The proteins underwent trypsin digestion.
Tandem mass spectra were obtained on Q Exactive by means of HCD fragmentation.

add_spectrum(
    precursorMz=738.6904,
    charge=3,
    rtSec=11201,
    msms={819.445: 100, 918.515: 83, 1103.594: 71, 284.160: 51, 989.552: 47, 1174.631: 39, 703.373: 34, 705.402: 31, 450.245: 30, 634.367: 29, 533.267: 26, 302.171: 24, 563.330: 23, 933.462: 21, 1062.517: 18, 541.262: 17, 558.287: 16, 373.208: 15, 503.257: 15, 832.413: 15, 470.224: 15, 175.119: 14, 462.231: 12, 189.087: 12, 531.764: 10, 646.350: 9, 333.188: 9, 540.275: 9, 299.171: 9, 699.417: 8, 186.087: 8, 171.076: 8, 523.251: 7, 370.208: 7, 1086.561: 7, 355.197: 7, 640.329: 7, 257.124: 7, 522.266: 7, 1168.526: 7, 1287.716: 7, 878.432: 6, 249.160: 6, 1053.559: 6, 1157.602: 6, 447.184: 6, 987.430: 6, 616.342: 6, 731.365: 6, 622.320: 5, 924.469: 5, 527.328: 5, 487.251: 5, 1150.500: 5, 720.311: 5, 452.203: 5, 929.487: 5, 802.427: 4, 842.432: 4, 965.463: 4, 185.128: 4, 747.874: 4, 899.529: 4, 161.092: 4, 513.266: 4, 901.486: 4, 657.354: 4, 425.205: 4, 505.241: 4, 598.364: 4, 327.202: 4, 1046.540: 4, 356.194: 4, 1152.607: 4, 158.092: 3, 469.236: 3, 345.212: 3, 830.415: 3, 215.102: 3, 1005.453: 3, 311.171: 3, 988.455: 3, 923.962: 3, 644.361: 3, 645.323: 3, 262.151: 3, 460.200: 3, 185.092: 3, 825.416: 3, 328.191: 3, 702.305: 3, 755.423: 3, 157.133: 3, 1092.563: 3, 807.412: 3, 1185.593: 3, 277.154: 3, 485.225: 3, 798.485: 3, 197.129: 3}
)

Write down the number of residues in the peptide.
Residue count: 21.

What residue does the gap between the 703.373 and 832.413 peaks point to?
Spacing 129.040 -> glutamate (E), residue mass 129.043.

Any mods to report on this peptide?
Modifications to report: none.

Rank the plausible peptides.
VDGTSPYPTSYLTEGLAEASR
ID confidence: 99%

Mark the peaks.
{"y1": 175.119, "y2": 262.151, "y3": 333.188, "y4": 462.231, "y5": 533.267, "y6": 646.350, "y7": 703.373, "y8": 832.413, "y9": 933.462, "y10": 1046.540, "y14^2": 747.874, "b2": 215.102, "b5": 460.200, "b10": 1005.453, "y1-17": 158.092, "b7-18": 702.305, "b11-18": 1150.500}